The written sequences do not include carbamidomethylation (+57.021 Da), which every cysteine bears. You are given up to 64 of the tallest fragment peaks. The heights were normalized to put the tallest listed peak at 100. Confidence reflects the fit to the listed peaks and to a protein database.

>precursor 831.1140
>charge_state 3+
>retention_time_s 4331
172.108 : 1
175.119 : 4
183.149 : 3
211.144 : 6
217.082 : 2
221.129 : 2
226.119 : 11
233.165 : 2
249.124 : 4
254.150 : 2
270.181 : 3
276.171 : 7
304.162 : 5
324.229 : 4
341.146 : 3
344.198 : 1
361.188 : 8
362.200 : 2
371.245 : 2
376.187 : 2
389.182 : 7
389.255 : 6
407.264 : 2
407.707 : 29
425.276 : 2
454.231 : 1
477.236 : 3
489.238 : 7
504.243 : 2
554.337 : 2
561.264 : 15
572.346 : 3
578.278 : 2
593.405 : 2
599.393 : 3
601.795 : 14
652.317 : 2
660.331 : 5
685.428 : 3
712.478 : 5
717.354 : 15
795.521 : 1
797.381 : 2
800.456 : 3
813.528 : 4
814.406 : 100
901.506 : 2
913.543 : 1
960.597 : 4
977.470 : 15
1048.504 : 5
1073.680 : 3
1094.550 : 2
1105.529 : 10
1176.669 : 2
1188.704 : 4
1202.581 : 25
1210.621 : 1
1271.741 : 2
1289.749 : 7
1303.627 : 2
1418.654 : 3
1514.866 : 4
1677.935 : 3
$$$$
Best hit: FKLPIITFIDTPGAYPGVGAEER (confident)
Mods: none | Formula: C117H179N27O33 | Error: +1.7 ppm | Explained intensity: 90% | Cleavages seen: 19 of 22 | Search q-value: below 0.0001 | Organism: Photorhabdus laumondii | Observed mass: 2490.320 Da
Fragment ions: 814.406 is y8+; 407.707 is y8++; 1202.581 is y12+; 717.354 is y7+; 561.264 is y5+; 977.470 is y9+; 601.795 is y12++; 226.119 is PGA internal; 1105.529 is y11+; 276.171 is b2+; 489.238 is y9++; 1289.749 is b11+; 389.182 is PGAY internal; 389.255 is b3+; 211.144 is LP internal; 304.162 is y2+; 712.478 is b6+; 1048.504 is y10+; 660.331 is y6+; 960.597 is b8+; 324.229 is LPI internal; 1188.704 is b10+; 1514.866 is b14+; 249.124 is TF internal; 813.528 is b7+; 175.119 is y1+; 1418.654 is y14+; 1677.935 is b15+; 1073.680 is b9+; 183.149 is LP-CO internal; 685.428 is PIITFI internal; 477.236 is TFID internal; 599.393 is b5+; 572.346 is PIITF internal; 221.129 is TF-CO internal; 797.381 is y8-NH3+; 1271.741 is b11-H2O+; 217.082 is DT internal; 425.276 is PIIT internal; 652.317 is y13++; 254.150 is PGV internal; 1303.627 is y13+; 371.245 is b3-H2O+; 504.243 is y4+; 376.187 is FID internal; 407.264 is b7++; 795.521 is b7-H2O+

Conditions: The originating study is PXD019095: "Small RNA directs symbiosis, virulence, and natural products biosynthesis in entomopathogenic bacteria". The sample under study is from Photorhabdus laumondii. The digestion used trypsin. MS instrument: Q Exactive.